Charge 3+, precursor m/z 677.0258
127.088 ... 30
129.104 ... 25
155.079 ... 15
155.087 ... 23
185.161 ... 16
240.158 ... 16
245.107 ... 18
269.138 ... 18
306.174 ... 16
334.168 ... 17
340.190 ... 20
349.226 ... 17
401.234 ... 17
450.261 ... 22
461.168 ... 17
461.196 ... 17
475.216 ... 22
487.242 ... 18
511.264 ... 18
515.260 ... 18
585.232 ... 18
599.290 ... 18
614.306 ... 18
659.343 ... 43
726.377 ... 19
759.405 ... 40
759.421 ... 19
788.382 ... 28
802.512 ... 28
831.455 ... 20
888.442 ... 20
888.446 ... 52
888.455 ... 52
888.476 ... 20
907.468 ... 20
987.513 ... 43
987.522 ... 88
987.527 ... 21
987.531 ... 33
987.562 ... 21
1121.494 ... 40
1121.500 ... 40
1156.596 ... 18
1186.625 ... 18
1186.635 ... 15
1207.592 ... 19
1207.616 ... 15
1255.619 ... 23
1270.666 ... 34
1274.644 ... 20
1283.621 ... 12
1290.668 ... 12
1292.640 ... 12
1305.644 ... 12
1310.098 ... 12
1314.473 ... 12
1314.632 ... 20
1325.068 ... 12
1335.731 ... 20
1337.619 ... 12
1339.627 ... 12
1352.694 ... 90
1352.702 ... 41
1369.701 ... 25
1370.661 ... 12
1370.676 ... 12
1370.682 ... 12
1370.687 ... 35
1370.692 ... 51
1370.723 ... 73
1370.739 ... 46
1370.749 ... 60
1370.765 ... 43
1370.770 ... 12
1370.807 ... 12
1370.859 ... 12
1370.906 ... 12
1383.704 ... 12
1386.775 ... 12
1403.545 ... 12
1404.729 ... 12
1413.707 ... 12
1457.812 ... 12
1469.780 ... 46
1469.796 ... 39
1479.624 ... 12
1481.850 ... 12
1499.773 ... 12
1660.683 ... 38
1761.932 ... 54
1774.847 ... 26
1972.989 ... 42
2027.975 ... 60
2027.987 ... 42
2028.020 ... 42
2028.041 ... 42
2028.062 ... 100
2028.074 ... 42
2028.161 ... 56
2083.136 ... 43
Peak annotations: 759.405 y6; 888.442 y7 +E; 987.513 y8 +V; 1186.635 y10 +AK; 1370.723 y12 +PS; 1469.796 y13 +V; 1761.932 y15 +EY; 155.079 b2 +GP; 659.343 b6; 1270.666 b12; 1352.702 b13-17; 127.088 a2
Call: GPLEYVPSAKVEVVEERQ [90%]
PTMs: none
Molecular formula: C90H145N23O30
Calculated monoisotopic mass: 2028.0528 Da
Intensity explained: 16%
Species: Homo sapiens
Residues the ladder does not order: G1-P2, E4-Y5, P7-S8, A9-K10, V13-Q18

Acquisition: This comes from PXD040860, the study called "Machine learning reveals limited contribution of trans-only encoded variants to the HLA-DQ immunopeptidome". This one is from Homo sapiens. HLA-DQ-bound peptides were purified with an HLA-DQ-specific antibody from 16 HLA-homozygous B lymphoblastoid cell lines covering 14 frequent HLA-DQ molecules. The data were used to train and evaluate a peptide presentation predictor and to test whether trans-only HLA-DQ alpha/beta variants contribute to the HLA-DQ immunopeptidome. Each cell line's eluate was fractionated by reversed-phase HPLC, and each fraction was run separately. Conditions of this sample: run type: fraction series; strain: IHW09052; material: HLA-homozygous B lymphoblastoid cells; medium: RPMI with 15% fetal bovine serum and sodium pyruvate; extract: HLA-DQ-bound peptides (SPVL3 antibody affinity eluate); fraction: RP-HPLC fraction 21. Proteolytic digestion was not part of the sample preparation. MS/MS acquired on TripleTOF 5600.